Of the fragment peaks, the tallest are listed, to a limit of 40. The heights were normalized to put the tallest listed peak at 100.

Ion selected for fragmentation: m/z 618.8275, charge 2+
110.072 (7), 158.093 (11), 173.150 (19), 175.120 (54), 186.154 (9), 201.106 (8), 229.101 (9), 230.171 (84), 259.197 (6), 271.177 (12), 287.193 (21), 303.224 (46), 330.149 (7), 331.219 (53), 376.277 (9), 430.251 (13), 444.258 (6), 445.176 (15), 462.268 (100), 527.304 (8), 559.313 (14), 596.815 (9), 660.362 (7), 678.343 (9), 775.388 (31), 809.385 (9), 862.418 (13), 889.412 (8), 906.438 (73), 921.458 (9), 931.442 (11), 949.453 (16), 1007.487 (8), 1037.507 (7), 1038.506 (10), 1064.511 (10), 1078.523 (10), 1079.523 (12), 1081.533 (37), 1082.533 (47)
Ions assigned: 175.12 is y1+; 462.27 is y4+; 678.34 is y6+; 809.39 is y7+; 906.44 is y8+; 331.22 is b1+; 559.31 is b3+; 660.36 is b4+; 775.39 is b5+; 862.42 is b6+; 949.45 is b7+; 158.09 is y1-NH3+; 271.18 is y2-NH3+; 444.26 is y4-H2O+; 889.41 is y8-NH3+; 931.44 is b7-H2O+; 303.22 is a1+; 921.46 is a7+; 201.11 is internal PM-CO; 229.10 is internal PM; 330.15 is internal PMT; 445.18 is internal PMTN[Deamidated]; 230.17 is intact tag
Candidate sequences:
#1 [TMT6plex]-TPMTN[Deamidated]SSIR | very strong
Elemental formula: C48[13C]4H90N13[15N]O18S; Explained intensity: 72%; Backbone bonds with an ion: 8 of 8; Protein: N-acetylglucosamine-6-sulfatase (Gns, Q8BFR4); Position in protein: 267-275; Order not fixed by the main ion series: none

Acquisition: The sample was prepared from Mus musculus. The sample: strain: C57BL/6J; material: pancreatic islets.